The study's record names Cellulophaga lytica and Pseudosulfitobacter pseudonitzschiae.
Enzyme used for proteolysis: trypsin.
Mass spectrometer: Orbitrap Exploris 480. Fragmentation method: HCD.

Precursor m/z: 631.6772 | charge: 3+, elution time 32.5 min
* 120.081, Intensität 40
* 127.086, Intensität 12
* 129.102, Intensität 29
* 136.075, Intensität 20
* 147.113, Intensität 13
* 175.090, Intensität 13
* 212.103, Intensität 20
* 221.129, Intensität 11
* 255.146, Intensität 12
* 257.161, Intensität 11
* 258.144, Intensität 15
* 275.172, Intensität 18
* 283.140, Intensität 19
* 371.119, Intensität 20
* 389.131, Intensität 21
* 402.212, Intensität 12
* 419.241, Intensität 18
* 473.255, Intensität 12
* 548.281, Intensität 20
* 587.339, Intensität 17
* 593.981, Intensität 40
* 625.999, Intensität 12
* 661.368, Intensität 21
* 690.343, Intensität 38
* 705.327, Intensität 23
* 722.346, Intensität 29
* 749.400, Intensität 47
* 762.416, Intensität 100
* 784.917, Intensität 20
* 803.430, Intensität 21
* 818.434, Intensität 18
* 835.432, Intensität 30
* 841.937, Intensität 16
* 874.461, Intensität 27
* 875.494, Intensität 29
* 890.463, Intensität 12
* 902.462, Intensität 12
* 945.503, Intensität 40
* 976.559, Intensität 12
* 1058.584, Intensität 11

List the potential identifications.
  IPNAPNDLIAALGKDDQK (prob. 99%)

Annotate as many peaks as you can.
mz,ion
129.102,y1-18
147.113,y1
212.103,internal PN
257.161,y2-18
258.144,y2-17
275.172,y2
283.140,internal PNA
402.212,y7^2+
473.255,y9^2+
593.981,y17^3+
625.999,prec-17^3+
690.343,y6
705.327,b7-17
722.346,b7
749.400,y14^2+
784.917,y15^2+
803.430,y7
835.432,b8
841.937,y16^2+
874.461,y8
890.463,y17^2+
945.503,y9
1058.584,y10